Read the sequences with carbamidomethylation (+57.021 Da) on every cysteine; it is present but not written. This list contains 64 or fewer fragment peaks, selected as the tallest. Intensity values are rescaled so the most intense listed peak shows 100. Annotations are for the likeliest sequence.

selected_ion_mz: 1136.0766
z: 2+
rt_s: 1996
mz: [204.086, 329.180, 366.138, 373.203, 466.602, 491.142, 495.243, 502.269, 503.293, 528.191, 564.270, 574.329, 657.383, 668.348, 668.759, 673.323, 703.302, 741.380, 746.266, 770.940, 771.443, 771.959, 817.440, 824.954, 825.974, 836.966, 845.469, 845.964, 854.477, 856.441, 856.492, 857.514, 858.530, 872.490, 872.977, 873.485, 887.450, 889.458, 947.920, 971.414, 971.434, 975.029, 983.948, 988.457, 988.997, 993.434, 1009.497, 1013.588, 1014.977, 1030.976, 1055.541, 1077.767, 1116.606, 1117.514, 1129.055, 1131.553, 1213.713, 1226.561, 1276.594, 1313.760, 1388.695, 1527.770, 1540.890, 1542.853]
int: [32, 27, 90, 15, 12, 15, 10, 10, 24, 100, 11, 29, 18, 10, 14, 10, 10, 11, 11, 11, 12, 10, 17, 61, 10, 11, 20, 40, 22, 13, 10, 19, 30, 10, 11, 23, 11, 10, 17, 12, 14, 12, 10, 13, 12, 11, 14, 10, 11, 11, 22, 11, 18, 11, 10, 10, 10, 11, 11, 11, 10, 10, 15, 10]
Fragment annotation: 503.293 y4, 574.329 y5 +A, 857.514 y8 +GLL, 1313.760 y12, 657.383 y12^2, 329.180 b3 +NLT, 741.380 b7, 854.477 b8 +L, 204.086 HexNAc oxonium, 366.138 HexHexNAc oxonium, 528.191 Hex2HexNAc oxonium, 770.940 Y0^2, 872.490 Y1^2, 1540.890 Y0, 771.443 Y0^2 M+1
Likeliest peptide: N[Glycan:HexNAc2Hex2]LTNQLGLLAINTR
Assignment confidence: good
Mods: an N-glycan of composition HexNAc2Hex2 on N1
Formula: C94H163N23O41
Calculated monoisotopic mass: 2270.1377 Da
Share of listed intensity explained: 38%
Bond coverage: 7 of 13
From protein: Myeloperoxidase (Mpo, P11247)
Residues: 329-342
Measured neutral mass: 2270.139 Da
Order taken from the database: N1-L2, N4-L6, I11-R14

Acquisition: The sample was obtained from Mus musculus. Recorded for this sample: material: spleen macrophages; health: beta-thalassemia; genotype: Hbbth3/+ (heterozygous beta1/beta2 globin deletion). Proteins were digested with trypsin. Recorded on timsTOF Pro 2.